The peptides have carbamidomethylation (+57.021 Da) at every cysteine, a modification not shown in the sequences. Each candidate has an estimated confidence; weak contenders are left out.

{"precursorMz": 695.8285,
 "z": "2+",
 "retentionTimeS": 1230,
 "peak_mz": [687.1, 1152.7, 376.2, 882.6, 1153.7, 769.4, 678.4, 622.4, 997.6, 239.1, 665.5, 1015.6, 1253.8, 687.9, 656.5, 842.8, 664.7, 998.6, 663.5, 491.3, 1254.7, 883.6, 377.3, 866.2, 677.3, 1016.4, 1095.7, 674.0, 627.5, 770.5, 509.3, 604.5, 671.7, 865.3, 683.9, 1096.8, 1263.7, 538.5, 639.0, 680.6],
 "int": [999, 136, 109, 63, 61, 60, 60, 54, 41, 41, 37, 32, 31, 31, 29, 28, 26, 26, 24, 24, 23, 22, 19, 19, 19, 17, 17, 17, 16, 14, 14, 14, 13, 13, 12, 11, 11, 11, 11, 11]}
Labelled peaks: [(376.2, "y4"), (1152.7, "y12"), (1253.8, "y13"), (239.1, "b2"), (1015.6, "b10"), (997.6, "b10-H2O"), (687.1, "p-H2O++"), (377.3, "y4 13C"), (998.6, "b10-H2O 13C"), (1016.4, "b10 13C"), (1153.7, "y12 13C"), (1254.7, "y13 13C")]
Proposed peptides:
  HTGGGVLFMDGGSR: 99%
Mods: none
Molecular formula: C58H91N19O19S
Monoisotopic mass: 1389.6459 Da
Source protein: Large ribosomal subunit protein uL4m (Tb11.02.3810, Q385G8)
Location: 157-170
Organism: Trypanosoma brucei
Neutral mass: 1389.642 Da

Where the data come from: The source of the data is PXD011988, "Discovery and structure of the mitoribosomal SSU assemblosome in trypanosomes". Biological source: Trypanosoma brucei brucei TREU927. Conditions of this sample: strain: TREU927; material: affinity-purified mitoribosomal small subunit assembly intermediate. Protease for the digest: trypsin. The mass spectrometer was LTQ Orbitrap Elite. Fragment tolerance: 0.5 m/z.